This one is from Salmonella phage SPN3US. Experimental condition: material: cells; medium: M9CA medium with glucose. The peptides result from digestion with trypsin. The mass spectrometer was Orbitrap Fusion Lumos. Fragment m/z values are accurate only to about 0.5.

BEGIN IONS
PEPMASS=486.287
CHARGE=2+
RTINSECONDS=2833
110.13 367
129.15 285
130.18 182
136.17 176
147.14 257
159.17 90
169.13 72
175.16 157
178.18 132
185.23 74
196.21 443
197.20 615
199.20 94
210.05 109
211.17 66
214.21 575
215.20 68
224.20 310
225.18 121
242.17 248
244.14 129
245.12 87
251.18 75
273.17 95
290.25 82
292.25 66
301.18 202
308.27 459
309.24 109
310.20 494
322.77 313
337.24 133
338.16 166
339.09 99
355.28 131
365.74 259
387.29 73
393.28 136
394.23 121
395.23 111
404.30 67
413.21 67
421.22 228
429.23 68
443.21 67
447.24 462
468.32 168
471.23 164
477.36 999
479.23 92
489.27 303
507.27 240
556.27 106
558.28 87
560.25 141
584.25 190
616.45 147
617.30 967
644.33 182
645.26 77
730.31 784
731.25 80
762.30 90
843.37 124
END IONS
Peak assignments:
y1: 147.14
y2: 310.20
y3: 447.24
y4: 560.25
y5: 617.30
y6: 730.31
y6^2: 365.74
b2: 242.17
b3: 355.28
y1-H2O: 129.15
y2-H2O: 292.25
y3-H2O: 429.23
b2-H2O: 224.20
b3-H2O: 337.24
b3-NH3: 338.16
b5-H2O: 507.27
b6-H2O: 644.33
a2: 214.21
prec-H2O^2: 477.36
imm(H): 110.13
imm(Y): 136.17
b6-H2O 13C: 645.26
y6 13C: 731.25
Suggested sequence: QLLGLHYK, probability 0.99
Formula: C46H74N12O11
Theoretical neutral mass: 970.5600 Da
Intensity explained: 55%
Protein: N-acetyltransferase domain-containing protein (SPN3US_0191, G5DET4)
Position in protein: 20-27
Protein's organism: Salmonella phage
Neutral mass: 970.559 Da
Order not shown by the fragments: Q1-L2